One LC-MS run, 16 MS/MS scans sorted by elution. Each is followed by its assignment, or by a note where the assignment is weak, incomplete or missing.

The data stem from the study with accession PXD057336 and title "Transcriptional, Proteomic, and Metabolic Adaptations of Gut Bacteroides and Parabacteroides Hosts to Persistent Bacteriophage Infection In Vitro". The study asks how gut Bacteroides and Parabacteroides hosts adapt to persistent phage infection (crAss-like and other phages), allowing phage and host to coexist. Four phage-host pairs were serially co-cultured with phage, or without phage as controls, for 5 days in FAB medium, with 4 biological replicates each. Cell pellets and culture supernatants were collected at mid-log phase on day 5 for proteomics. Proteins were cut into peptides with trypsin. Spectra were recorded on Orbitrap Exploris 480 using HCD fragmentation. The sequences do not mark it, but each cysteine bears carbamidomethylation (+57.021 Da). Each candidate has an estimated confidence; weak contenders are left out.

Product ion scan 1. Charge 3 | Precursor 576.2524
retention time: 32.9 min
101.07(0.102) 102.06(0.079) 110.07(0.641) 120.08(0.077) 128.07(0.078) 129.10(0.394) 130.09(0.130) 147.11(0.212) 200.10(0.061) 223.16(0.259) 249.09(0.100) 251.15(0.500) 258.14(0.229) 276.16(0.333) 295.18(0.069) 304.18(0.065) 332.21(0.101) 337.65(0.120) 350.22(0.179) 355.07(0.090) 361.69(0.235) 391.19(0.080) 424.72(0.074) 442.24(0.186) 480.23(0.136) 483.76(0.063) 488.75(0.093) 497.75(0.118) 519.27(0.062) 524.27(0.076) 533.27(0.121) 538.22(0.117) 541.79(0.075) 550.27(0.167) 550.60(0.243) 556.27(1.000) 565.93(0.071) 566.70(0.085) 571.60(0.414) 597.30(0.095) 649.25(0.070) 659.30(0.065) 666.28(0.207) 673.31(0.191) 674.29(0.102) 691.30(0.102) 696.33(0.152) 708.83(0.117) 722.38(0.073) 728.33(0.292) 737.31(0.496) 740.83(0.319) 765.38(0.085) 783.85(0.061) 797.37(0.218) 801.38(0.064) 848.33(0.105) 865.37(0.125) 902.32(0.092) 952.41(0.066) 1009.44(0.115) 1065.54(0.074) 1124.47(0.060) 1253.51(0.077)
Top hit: TPGEAEM(ox)EGLYEQEK 0.60; other 0.40
Peak annotations:
Q immonium 101.07
E immonium 102.06
y1-H2O 129.10
y1-NH3 130.09
y1 147.11
y2-H2O 258.14
y2 276.16
y7-H2O 2+ 424.72
y5 696.33

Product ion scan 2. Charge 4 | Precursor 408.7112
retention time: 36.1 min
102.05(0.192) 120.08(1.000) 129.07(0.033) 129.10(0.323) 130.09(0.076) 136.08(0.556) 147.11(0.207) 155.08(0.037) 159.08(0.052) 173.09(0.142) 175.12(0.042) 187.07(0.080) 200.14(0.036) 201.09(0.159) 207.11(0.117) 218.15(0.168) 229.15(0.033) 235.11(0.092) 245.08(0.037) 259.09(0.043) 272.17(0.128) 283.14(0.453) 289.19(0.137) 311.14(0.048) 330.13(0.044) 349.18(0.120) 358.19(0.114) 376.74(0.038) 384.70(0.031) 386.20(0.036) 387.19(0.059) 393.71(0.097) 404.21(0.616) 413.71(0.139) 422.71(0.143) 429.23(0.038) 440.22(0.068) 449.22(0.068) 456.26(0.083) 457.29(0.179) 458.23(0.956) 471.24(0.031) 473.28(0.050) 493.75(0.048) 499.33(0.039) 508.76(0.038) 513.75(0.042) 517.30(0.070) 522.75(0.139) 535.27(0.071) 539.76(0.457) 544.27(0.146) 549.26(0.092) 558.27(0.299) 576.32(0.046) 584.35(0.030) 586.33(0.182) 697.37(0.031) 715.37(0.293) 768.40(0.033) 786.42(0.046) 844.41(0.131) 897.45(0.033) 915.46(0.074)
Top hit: SLQEKDREQEELK 0.35; DMVDSAPSAIKEGIAK 0.10; other 0.55
Peak annotations, taking the likeliest candidate:
E immonium 102.05
y1-H2O 129.10
y1-NH3 130.09
y1 147.11
int QEK 386.20
parent-H2O 4+ 404.21
b7 2+ 429.23
b4-H2O 440.22
b4 458.23
b8 2+ 493.75
b9-NH3 2+ 549.26
b5 586.33
Looks chimeric with: FYAEEEGKPR/3 at m/z 409.20, with y1 175.12, y2 272.17, b2 311.14, y4 457.29, y6 715.37, y7 844.41, y8 915.46

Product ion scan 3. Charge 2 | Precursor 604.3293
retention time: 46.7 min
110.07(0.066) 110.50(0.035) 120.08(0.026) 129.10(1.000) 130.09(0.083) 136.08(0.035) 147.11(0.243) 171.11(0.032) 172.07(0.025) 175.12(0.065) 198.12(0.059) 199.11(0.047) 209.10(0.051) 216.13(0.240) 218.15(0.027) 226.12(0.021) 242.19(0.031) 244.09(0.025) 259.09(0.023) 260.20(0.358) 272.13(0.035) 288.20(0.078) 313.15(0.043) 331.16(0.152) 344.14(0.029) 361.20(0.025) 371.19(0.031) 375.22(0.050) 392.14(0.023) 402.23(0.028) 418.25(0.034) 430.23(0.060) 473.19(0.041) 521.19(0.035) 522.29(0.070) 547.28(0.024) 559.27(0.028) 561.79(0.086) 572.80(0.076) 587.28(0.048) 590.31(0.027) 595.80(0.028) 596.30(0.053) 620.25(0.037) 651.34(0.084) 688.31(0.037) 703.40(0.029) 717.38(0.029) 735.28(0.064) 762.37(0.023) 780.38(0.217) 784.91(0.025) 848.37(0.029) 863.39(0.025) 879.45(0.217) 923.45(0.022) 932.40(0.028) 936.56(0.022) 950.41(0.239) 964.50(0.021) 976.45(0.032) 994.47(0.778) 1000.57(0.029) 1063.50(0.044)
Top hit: unidentified
A peptide near this m/z would explain some peaks: SKDVEEFDIK/2 at m/z 605.30, with y1 147.11, b2 216.13, y2 260.20, b3 331.16, y3 375.22, b4 430.23, y4 522.29, b5 559.27, y5 651.34, b6 688.31, y6 780.38, y7 879.45, b8 950.41, y8 994.47

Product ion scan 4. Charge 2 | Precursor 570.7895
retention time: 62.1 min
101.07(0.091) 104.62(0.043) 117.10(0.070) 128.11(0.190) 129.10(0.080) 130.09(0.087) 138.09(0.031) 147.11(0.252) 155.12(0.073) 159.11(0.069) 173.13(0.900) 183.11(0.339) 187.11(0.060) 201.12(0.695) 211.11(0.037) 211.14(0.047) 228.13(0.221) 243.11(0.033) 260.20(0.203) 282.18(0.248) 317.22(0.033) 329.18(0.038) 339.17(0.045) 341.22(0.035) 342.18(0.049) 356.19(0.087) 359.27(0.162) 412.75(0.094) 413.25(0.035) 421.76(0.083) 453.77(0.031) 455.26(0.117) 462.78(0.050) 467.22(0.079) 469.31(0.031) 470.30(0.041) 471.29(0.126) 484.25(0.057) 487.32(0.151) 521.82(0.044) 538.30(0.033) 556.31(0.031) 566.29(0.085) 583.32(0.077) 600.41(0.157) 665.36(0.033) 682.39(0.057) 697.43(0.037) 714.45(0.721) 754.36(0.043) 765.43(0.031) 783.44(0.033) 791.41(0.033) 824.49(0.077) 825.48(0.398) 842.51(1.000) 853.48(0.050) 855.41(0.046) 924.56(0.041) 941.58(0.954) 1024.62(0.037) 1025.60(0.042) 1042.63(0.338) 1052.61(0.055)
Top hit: VSYGSCQIVK 0.80; other 0.20
Peak annotations:
Q immonium 101.07
y1-H2O 129.10
y1-NH3 130.09
y1 147.11
a2 159.11
b2 187.11
y3 359.27
y4-H2O 469.31
y4-NH3 470.30
y4 487.32
y7 791.41
Looks chimeric with: VTVQNLQVLK/2 at m/z 571.35, with b2 201.12, y2 260.20, y5 600.41, y6 714.45, b7 783.44, y7 842.51, y8 941.58, y9 1042.63

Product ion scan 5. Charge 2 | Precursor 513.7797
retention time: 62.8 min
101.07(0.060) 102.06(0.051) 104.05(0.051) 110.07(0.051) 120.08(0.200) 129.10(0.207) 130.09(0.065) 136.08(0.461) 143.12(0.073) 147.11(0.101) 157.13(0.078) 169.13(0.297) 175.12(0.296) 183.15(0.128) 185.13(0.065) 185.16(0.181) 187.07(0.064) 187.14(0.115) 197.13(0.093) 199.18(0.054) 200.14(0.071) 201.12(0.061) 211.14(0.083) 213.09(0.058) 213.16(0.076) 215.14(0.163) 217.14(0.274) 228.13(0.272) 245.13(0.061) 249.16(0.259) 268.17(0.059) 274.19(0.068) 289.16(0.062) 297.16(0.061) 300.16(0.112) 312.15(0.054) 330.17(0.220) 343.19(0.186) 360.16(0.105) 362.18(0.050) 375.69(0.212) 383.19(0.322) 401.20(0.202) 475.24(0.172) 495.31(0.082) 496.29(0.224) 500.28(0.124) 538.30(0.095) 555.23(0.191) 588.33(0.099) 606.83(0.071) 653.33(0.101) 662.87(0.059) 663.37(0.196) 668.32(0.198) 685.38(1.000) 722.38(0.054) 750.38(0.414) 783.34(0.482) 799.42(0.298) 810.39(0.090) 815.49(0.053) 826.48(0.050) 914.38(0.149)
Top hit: GGINPLWNR 0.95
Formula: C46H71N15O12 | Precursor error: +4.1 ppm
Peak annotations:
y1 175.12
a3 200.14
b3 228.13
y2 289.16
y5 2+ 343.19
y3 475.24
y4 588.33
y5 685.38
y6 799.42
Looks chimeric with: LMDIGCYR/2 at m/z 514.24, with b2 245.13, b3 360.16, y4 555.23, y5 668.32, y6 783.34, y7 914.38

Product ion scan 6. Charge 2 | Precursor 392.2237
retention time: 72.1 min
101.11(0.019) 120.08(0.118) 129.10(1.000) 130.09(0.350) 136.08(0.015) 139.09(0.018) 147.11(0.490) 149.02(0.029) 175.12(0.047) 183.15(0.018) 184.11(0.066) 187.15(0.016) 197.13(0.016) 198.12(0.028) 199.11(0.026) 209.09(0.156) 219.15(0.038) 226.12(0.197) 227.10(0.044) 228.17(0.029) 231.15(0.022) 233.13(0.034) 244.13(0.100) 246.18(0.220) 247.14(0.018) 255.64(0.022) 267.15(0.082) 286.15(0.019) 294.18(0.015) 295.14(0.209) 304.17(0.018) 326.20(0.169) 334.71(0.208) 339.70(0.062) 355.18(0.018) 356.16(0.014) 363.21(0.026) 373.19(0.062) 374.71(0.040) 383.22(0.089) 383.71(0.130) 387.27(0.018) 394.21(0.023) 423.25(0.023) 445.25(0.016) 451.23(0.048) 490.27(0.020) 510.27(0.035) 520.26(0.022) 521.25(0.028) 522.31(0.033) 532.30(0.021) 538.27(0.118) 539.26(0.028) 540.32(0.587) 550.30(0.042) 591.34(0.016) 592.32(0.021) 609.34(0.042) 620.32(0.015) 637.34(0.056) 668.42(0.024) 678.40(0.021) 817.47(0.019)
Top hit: unidentified

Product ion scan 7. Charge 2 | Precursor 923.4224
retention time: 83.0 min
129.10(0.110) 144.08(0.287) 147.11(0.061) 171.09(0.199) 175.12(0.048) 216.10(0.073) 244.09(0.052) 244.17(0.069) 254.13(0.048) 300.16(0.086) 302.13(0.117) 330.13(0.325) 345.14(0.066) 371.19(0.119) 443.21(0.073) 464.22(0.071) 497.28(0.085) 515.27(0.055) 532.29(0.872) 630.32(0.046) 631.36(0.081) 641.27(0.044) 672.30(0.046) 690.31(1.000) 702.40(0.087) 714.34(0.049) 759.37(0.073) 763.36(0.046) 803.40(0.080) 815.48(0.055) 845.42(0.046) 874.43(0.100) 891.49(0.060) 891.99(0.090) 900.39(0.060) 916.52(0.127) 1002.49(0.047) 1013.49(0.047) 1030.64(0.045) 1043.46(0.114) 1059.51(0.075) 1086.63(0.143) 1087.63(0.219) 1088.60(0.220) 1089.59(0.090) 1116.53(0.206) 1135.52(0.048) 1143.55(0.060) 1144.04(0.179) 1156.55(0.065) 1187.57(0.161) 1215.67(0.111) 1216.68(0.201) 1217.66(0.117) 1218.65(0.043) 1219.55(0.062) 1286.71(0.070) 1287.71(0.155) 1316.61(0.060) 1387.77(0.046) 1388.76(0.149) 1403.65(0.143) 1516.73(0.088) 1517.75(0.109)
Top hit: unassigned
A peptide near this m/z would explain some peaks: ITNETAEGLTLAVPPYR/2 at m/z 922.99, with y1 175.12, y4 532.29, y5 631.36, y7 815.48, y8 916.52, y10 1086.63, y11 1215.67, y12 1286.71, y13 1387.77

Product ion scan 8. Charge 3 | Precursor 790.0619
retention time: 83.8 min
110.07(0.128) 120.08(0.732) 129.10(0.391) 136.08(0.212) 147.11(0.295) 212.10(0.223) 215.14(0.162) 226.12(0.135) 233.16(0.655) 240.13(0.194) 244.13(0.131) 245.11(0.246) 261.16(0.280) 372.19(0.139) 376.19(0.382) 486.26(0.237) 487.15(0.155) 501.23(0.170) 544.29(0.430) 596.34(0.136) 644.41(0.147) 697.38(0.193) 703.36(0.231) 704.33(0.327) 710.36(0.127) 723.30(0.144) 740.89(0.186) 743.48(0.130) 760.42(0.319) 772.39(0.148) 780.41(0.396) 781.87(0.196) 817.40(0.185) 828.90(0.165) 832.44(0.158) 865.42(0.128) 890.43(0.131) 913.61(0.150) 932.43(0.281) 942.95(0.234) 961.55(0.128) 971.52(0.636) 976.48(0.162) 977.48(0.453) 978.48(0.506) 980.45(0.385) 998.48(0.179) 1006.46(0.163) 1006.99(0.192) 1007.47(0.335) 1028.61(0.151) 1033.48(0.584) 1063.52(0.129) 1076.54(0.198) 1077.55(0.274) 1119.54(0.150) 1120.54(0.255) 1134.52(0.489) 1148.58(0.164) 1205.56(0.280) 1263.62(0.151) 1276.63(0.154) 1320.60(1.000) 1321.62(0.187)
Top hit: no reliable match
A peptide near this m/z would explain some peaks: FLDATTDICPNWK/2 at m/z 790.87, with y1 147.11, b2 261.16, b3 376.19, y4 544.29, y6 817.40, y7 932.43, y8 1033.48, y9 1134.52, y10 1205.56, y11 1320.60

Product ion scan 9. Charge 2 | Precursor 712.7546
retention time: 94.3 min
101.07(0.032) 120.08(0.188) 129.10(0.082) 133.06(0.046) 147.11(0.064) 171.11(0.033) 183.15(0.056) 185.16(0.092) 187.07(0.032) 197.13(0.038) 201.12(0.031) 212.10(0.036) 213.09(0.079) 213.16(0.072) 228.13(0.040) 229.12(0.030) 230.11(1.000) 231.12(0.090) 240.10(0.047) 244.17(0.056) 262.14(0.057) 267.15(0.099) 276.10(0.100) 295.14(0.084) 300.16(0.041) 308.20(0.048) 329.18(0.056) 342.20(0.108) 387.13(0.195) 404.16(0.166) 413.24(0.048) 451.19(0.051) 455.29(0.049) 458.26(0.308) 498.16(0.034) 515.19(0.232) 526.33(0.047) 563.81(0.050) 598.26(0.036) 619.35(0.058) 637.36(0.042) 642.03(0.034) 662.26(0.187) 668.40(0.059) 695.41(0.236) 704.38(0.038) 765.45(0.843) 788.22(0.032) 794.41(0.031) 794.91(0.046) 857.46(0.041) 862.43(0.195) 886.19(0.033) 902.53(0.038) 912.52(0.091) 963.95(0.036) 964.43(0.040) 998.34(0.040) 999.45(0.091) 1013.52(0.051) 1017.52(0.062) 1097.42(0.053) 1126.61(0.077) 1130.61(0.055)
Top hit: unassigned

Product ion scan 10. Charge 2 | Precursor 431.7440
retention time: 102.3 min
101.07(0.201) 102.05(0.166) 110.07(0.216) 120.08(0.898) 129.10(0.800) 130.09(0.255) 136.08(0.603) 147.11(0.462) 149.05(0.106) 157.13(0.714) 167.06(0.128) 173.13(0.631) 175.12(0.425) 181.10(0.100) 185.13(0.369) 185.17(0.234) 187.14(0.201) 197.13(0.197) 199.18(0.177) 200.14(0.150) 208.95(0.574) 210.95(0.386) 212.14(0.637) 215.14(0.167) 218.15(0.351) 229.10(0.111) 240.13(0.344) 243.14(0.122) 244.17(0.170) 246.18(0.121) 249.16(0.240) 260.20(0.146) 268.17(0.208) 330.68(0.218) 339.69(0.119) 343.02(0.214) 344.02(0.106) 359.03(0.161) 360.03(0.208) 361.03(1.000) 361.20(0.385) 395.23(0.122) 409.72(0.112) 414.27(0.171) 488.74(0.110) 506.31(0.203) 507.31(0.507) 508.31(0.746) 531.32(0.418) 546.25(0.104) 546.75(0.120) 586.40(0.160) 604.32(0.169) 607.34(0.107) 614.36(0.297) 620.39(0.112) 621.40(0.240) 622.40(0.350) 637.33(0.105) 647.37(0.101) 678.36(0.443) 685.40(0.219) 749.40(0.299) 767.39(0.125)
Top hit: LAM(ox)RDLK 0.75; other 0.25
Peak annotations:
y1-H2O 129.10
y1-NH3 130.09
y1 147.11
a2 157.13
b2 185.13
y2 260.20
b3-CH4SO 268.17
y5-H2O 2+ 330.68
y5 2+ 339.69
y4 531.32
y5-CH4SO 614.36
y5 678.36
y6-CH4SO 685.40
y6 749.40

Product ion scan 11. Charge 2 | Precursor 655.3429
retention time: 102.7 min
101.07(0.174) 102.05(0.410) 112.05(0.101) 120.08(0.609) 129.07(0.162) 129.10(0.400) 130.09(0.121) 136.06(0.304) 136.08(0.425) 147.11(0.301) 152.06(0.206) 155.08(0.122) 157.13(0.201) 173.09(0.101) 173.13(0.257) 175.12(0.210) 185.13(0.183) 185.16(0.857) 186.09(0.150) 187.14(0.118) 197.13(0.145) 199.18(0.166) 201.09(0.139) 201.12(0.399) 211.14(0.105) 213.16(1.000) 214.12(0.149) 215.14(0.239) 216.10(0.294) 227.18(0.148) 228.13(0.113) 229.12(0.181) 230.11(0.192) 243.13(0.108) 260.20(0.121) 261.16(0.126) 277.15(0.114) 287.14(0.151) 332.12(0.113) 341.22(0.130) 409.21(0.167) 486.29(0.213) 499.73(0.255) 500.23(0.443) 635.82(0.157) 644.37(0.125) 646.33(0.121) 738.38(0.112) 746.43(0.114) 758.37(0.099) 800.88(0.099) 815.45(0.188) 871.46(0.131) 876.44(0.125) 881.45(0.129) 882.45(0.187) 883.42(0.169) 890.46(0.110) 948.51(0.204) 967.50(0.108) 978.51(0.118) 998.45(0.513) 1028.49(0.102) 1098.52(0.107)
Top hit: no confident match

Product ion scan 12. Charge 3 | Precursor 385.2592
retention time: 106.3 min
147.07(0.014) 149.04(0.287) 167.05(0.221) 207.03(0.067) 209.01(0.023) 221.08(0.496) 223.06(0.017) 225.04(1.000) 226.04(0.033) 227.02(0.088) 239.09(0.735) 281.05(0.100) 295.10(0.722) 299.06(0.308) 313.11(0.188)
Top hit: no peptide assigned

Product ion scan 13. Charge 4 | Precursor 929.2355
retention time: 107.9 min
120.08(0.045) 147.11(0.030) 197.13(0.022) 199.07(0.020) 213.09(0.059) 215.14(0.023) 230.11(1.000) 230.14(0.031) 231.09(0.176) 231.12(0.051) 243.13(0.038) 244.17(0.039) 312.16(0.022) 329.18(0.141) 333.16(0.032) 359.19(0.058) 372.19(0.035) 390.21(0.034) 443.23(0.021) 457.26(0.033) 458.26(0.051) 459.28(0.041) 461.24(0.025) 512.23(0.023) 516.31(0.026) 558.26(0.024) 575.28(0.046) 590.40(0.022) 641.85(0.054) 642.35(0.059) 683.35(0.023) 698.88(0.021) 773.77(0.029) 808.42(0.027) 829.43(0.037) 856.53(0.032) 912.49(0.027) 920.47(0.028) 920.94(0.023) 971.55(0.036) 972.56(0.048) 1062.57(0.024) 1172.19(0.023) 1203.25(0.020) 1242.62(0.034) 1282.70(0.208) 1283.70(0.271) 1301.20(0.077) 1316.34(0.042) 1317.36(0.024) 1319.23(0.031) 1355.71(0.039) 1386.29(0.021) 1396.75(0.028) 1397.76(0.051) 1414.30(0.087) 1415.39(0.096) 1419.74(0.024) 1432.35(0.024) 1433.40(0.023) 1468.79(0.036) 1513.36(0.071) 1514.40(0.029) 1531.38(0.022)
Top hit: unassigned
A peptide near this m/z would explain some peaks: ELFANPDVDGGLIGGAALK/2 at m/z 928.99, with y1 147.11, b2 243.13, b4 461.24, b5 575.28, y10 856.53, y11 971.55, y14 1282.70

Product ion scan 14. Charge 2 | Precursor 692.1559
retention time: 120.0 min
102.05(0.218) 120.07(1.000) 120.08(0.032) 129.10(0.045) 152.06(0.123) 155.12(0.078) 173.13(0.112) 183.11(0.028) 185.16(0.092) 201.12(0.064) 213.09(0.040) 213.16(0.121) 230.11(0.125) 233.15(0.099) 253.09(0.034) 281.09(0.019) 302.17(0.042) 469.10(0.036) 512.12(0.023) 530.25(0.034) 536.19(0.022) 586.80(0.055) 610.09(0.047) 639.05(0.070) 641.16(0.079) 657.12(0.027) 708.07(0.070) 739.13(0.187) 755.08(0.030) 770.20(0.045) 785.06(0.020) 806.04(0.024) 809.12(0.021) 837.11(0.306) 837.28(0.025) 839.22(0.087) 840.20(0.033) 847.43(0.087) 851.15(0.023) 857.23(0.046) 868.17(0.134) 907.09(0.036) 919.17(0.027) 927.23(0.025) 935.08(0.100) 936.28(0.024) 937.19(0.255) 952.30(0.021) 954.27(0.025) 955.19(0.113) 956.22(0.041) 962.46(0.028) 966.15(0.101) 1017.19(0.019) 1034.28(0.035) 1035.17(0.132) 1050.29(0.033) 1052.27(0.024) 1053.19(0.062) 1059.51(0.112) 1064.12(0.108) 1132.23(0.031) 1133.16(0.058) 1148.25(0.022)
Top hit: unidentified

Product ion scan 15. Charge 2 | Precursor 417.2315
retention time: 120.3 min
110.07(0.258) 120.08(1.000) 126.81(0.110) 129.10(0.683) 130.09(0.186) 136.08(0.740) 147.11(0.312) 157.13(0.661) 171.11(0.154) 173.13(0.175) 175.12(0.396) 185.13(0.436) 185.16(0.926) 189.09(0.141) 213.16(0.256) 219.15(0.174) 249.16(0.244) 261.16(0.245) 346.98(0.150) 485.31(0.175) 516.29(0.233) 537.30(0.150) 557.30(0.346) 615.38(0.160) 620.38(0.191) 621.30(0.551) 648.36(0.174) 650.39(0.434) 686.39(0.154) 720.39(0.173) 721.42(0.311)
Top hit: IVVM(ox)NNK 0.75; other 0.25
Peak annotations:
y1-H2O 129.10
y1-NH3 130.09
y1 147.11
a2 185.16
b2 213.16
y2 261.16
y5 621.30

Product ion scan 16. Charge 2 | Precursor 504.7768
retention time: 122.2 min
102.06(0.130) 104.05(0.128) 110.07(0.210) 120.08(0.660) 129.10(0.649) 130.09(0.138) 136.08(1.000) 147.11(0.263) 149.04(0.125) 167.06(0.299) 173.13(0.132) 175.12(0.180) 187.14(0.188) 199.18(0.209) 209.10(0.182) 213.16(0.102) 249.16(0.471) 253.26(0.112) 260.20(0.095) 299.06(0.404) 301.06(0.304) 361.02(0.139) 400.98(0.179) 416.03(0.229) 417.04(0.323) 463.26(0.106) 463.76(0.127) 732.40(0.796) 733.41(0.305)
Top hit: none found